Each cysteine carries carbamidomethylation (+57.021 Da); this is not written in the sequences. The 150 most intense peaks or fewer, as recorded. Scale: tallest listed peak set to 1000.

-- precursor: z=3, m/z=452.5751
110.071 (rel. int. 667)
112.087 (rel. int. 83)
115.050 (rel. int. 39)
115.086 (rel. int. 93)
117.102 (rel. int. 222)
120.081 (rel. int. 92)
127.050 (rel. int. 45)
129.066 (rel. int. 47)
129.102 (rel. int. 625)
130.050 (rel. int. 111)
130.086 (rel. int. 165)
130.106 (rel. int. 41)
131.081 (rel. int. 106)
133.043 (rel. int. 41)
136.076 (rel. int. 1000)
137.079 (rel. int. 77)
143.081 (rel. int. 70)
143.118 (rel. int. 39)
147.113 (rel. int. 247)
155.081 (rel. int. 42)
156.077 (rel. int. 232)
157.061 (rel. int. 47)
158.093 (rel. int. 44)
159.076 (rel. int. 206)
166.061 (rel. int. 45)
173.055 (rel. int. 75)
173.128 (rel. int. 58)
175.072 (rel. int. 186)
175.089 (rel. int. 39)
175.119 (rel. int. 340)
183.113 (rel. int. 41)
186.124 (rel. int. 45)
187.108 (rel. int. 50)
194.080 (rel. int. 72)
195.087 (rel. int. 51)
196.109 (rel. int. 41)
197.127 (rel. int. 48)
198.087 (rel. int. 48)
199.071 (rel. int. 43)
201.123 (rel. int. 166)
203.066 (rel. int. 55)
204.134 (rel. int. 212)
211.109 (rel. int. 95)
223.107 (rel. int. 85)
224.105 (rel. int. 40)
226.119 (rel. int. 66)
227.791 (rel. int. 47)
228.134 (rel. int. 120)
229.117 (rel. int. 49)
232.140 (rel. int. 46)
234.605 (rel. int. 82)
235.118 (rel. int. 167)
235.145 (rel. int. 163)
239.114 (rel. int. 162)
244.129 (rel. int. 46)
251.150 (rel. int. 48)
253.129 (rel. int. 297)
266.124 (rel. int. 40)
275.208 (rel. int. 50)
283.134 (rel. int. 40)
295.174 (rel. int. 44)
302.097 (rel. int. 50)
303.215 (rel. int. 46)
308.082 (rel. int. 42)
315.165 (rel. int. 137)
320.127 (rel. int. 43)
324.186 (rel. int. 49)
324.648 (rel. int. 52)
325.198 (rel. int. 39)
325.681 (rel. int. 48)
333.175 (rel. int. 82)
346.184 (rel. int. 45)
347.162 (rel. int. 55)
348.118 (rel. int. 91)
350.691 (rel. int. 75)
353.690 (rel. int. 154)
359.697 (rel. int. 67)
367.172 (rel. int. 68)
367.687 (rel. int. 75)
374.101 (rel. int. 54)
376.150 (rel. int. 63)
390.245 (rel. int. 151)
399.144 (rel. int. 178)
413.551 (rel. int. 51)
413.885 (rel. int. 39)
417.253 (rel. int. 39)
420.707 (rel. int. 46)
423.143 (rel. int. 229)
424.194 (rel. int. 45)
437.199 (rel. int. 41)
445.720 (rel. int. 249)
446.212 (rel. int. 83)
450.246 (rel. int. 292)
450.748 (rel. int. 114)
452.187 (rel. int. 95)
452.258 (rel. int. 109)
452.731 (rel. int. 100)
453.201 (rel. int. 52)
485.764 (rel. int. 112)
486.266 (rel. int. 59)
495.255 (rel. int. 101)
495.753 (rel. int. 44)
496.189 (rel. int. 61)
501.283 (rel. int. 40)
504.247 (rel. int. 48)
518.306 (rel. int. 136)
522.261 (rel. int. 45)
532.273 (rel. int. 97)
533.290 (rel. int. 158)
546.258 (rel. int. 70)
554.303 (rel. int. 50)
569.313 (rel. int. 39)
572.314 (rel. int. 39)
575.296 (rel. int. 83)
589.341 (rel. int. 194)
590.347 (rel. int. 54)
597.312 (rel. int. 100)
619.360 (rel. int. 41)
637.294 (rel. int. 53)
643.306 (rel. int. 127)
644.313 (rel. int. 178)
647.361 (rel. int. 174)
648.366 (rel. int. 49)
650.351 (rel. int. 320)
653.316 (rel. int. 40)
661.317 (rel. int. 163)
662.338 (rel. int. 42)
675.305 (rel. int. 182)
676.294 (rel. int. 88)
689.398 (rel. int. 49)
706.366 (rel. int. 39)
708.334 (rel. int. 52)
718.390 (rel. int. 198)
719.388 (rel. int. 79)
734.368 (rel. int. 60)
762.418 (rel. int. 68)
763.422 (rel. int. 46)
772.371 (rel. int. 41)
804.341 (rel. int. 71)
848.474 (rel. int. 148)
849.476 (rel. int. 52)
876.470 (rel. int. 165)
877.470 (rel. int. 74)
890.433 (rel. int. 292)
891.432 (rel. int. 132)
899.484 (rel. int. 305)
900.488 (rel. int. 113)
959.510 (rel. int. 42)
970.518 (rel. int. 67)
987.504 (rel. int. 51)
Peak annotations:
y1 +H: 156.077
y2 +P: 253.129
y6: 575.296
y9 +PAR: 899.484
y9²⁺: 450.246
y10 +A: 970.518
y10²⁺: 485.764
b2 +VQ: 228.134
b3 +S: 315.165
y2-H2O: 235.118
b2-NH3: 211.109
imm(H): 110.071
imm(R-NH3): 112.087
y9²⁺ iso1: 450.748
y10²⁺ iso1: 486.266
y9 iso1: 900.488
Rank 1: VQSAAPARPGPAPH
Match probability: 99%
Elemental formula: C59H94N20O17; Monoisotopic mass: 1354.7106 Da; Mass error: -5.2 ppm; Bond coverage: 7 of 13; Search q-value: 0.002; Organism: Mus musculus; Observed mass: 1354.703 Da

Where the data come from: The sample comes from Mus musculus. The sample was digested using trypsin. Acquisition details: instrument Orbitrap Exploris 480, fragmentation HCD.